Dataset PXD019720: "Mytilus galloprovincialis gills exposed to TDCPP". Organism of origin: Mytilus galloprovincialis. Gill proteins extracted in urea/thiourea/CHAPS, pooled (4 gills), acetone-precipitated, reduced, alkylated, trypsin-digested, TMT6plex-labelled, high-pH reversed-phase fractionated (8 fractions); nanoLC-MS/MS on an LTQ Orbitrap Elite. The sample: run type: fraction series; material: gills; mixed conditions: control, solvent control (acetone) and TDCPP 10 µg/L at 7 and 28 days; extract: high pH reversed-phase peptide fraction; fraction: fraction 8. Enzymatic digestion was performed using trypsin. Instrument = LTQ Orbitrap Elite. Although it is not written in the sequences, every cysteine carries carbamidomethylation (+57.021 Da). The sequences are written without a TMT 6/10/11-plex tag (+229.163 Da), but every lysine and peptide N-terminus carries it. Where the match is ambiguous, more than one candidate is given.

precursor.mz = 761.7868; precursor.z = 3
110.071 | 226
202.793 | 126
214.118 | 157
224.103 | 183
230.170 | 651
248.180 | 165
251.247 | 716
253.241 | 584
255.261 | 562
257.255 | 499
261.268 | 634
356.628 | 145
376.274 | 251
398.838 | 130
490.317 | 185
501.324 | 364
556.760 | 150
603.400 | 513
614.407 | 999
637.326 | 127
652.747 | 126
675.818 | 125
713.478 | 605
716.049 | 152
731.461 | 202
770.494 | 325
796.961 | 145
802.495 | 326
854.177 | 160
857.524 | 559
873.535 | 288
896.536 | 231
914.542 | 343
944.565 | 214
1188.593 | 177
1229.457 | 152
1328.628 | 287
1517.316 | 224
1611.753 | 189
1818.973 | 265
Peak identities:
- y1 +K, 376.274
- y2 +N, 490.317
- y3 +L, 603.400
- y4 +Q, 731.461
- y5 +A, 802.495
- y6 +A, 873.535
- y7 +A, 944.565
- b3 +TVA, 501.324
- b4 +I, 614.407
- b5 +V, 713.478
- b6 +G, 770.494
- b7 +S, 857.524
- b8 +G, 914.542
- b8-H2O, 896.536
- AAA internal, 214.118
- whole tag, 230.170
Sequence: TVAIVGSGPSGLAAAAQLNK - almost certain
PTMs: only the fixed ones
Calculated monoisotopic mass: 2282.3364 Da
Mass error: +1.0 ppm
Intensity explained: 50%
Cleavages seen: 13 of 19
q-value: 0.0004
Precursor neutral mass: 2282.339 Da